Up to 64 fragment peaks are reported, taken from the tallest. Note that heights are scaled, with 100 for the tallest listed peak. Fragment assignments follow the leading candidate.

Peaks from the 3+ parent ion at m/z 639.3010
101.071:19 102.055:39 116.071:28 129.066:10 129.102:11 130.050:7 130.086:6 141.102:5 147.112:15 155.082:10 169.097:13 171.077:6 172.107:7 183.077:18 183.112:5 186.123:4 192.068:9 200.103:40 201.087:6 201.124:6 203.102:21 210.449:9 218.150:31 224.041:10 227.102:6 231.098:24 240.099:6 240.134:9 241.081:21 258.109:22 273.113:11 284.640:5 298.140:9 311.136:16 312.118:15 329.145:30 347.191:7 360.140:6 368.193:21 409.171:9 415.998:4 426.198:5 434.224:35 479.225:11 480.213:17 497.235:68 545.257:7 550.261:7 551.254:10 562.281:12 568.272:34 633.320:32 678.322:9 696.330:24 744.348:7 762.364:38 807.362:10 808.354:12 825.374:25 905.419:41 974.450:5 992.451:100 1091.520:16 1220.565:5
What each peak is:
mz,ion
147.112,y1
218.150,y2
347.191,y3
434.224,y4
562.281,y5
633.320,y6
762.364,y7
905.419,y8
992.451,y9
1091.520,y10
1220.565,y11
200.103,b2
329.145,b3
426.198,b4
497.235,b5
568.272,b6
696.330,b7
825.374,b8
129.102,y1-H2O
130.086,y1-NH3
201.124,y2-NH3
545.257,y5-NH3
744.348,y7-H2O
974.450,y9-H2O
183.077,b2-NH3
311.136,b3-H2O
312.118,b3-NH3
409.171,b4-NH3
479.225,b5-H2O
480.213,b5-NH3
550.261,b6-H2O
678.322,b7-H2O
807.362,b8-H2O
101.071,a1
172.107,a2
141.102,PA-CO internal
169.097,PA internal
201.087,AE internal
203.102,SE(+14.02)-CO internal
227.102,EP internal
231.098,SE(+14.02) internal
240.099,QE-H2O internal
240.134,PAA internal
258.109,QE internal
298.140,AEP internal
360.140,SE(+14.02)E internal
368.193,PAAQ internal
102.055,immonium E
Best candidate: QAEPAAQEVSE(+14.02)EAQSEAK (good)
PTMs: methylation on E11
Theoretical neutral mass: 1914.8807 Da
Explained intensity: 85%
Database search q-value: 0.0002
Organism: Bacillus subtilis
Measured neutral mass: 1914.881 Da
Residues whose order the peaks leave open: Q1-A2

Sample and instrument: Biological source: Bacillus subtilis subsp. subtilis str. 168. Protease: trypsin. The instrument in this experiment was Q Exactive.